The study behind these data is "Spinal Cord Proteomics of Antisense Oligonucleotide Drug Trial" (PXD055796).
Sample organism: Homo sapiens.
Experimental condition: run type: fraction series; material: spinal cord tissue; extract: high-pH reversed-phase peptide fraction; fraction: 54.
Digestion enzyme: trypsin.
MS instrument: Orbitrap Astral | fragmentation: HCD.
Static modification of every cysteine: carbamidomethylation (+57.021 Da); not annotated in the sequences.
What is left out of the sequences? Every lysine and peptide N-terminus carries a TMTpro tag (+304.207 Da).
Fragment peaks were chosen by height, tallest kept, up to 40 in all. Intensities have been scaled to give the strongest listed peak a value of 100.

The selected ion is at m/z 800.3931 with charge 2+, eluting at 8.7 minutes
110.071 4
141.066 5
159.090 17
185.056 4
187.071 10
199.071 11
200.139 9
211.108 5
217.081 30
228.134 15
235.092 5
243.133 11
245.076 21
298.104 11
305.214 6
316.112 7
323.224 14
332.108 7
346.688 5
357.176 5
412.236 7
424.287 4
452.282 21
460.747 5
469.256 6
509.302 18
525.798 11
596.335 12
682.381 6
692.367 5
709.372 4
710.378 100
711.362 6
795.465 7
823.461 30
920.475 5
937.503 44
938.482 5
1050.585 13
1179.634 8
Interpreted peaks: 235.09 [y2], 452.28 [b1], 509.30 [b2], 596.34 [b3], 710.38 [b4], 823.46 [b5], 937.50 [b6], 1050.59 [b7], 1179.63 [b8], 217.08 [y2-18], 332.11 [y3-18], 692.37 [b4-18], 920.48 [b6-17], 424.29 [a1], 682.38 [a4], 795.47 [a5], 187.07 [internal AD], 200.14 [internal NI-28], 228.13 [internal NI], 243.13 [internal LE], 245.08 [internal DE], 298.10 [internal EAD-18], 316.11 [internal EAD], 357.18 [internal NLE], 305.21 [whole tag]
Possible sequences:
- FGSNINLEADES (confidence 99%)
Mods: only the fixed ones; Calculated monoisotopic mass: 1598.7749 Da; Error: -2.0 ppm; Share of listed intensity explained: 79%; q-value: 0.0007; Organism: Homo sapiens; Order not fixed by the main ion series: A9-D10, E11-S12